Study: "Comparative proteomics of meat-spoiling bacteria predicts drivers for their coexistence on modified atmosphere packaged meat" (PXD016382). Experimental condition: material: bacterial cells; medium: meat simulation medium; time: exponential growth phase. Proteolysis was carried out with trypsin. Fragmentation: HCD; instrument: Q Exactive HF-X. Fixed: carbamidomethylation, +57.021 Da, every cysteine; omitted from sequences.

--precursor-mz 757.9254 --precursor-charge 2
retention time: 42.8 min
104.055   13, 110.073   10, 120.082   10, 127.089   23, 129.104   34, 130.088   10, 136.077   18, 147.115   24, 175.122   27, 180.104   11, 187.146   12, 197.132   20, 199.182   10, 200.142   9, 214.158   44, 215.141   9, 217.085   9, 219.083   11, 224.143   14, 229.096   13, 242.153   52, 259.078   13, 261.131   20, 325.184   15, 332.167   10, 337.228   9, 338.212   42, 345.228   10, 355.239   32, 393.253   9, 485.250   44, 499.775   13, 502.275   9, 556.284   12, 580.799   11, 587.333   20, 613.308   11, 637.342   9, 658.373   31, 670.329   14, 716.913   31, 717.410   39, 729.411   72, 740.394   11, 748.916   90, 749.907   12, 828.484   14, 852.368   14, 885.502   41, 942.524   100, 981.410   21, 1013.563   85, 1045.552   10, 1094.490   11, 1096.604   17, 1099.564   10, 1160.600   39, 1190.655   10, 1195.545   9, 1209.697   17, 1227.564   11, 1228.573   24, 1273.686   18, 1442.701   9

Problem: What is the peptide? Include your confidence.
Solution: QLLM[+15.9949]AGGVAANQGLR
Estimated confidence: 90%
Also possible: none

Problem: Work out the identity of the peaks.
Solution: 104.055: M immonium; 175.122: y1; 214.158: a2; 219.083: internal-M[+15.9949]A; 224.143: b2-H2O; 242.153: b2; 261.131: internal-LM[+15.9949]; 332.167: internal-LM[+15.9949]A; 337.228: b3-H2O; 338.212: b3-NH3; 345.228: y3; 355.239: b3; 485.250: b4-NH3; 502.275: b4; 556.284: b5-NH3; 580.799: y12++; 587.333: y5; 613.308: b6-NH3; 637.342: y13++; 658.373: y6; 670.329: b7-NH3; 729.411: y7; 748.916: precursor-H2O++; 828.484: y8; 885.502: y9; 942.524: y10; 1013.563: y11; 1096.604: y12-CH4SO; 1160.600: y12; 1273.686: y13